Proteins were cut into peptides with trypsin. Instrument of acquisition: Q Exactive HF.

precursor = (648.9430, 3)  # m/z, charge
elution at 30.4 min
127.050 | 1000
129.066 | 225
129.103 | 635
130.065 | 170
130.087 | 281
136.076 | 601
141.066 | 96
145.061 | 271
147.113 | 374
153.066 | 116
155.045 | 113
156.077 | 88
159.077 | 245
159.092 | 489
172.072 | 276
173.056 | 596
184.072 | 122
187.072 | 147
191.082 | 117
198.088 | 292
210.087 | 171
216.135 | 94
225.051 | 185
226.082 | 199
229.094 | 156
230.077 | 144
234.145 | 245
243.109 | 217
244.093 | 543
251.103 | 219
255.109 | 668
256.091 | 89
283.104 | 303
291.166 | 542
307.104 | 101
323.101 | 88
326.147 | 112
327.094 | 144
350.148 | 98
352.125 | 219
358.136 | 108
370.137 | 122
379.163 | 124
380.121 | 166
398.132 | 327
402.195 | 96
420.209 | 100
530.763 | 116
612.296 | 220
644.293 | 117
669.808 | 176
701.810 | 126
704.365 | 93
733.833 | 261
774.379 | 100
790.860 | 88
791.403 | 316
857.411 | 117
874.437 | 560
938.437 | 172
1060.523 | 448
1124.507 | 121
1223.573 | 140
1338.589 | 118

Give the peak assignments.
ion	m/z
y1 +K	147.113
y2 +S	234.145
y3 +G	291.166
y4 +E	420.209
y6 +RQ	704.365
y7 +S	791.403
y8 +M[Oxidation]	938.437
y9 +W	1124.507
y10 2+ +Y	644.293
y11 2+ +D	701.810
b2 +GD	173.056
b3 +A	244.093
y1-H2O	129.103
y1-NH3	130.087
y2-H2O	216.135
y4-H2O	402.195
y7-NH3	774.379
y8-CH4SO	874.437
y9-CH4SO	1060.523
y10-CH4SO	1223.573
y10-CH4SO 2+	612.296
y11-CH4SO 2+	669.808
b2-H2O	155.045
b3-H2O	226.082
b4-H2O	283.104
b5-NH3	398.132
a2	145.061
AG internal	129.066
DA-CO internal	159.077
GN internal	172.072
DA internal	187.072
GNG internal	229.094
AGN internal	243.109
YW internal	350.148
DAGN internal	358.136
immonium Y	136.076
immonium W	159.092

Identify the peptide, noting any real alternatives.
GDAGNGADYWM[Oxidation]SRQEGSK
Certainty: 99%

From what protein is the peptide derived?
N-acetylglucosaminylphosphatidylinositol deacetylase (CNMCM8927_001027, A0AAN5YIB2, Aspergillus lentulus), residues 56 to 73; the same sequence is also encoded elsewhere (other genes: 1).

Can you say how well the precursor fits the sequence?
The m/z calculates to 648.9429, so the error is +0.2 ppm.

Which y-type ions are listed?
y1, y2, y3, y4, y6, y7, y8, y9, y10 and y11.